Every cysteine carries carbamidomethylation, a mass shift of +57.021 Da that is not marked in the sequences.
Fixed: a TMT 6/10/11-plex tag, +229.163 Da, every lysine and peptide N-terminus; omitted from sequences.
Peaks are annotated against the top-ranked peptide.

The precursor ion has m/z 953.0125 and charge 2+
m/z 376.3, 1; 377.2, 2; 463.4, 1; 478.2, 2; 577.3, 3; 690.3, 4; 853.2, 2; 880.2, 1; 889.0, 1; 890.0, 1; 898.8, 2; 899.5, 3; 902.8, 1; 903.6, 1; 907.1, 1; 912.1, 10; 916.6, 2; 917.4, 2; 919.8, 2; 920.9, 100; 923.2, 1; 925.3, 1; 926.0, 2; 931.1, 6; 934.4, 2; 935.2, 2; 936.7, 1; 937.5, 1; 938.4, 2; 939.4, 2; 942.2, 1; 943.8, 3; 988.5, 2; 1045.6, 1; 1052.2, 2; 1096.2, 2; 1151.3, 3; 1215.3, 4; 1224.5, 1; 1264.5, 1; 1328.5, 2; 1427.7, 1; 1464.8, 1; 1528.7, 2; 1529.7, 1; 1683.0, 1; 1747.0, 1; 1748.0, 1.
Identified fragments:
y8: 1215.3
b3 +FTV: 577.3
b4 +I: 690.3
b5 +Y: 853.2
precursor-H2O 2+: 943.8
Possible sequences: {"FTVIYNEQM[+15.9949]ASK": "firm"}
Modified residues: oxidation on M9
Theoretical neutral mass: 1904.0119 Da
Error: -0.8 ppm
Share of listed intensity explained: 8%
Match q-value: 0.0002
Residues the ladder does not order: F1-V3, N6-K12

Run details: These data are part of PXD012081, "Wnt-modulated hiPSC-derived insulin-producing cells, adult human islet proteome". Species of origin: Homo sapiens. Experimental condition: run type: fraction series; material: hiPSC-derived pancreatic endocrine cells and adult pancreatic islets (mixed in TMT pool); extract: basic pH reversed-phase peptide fraction. Digestion was done with trypsin. The peptide ions were fragmented by CID; the mass spectrometer was Orbitrap Fusion. Fragment masses are of low resolution, good to about 0.5 m/z.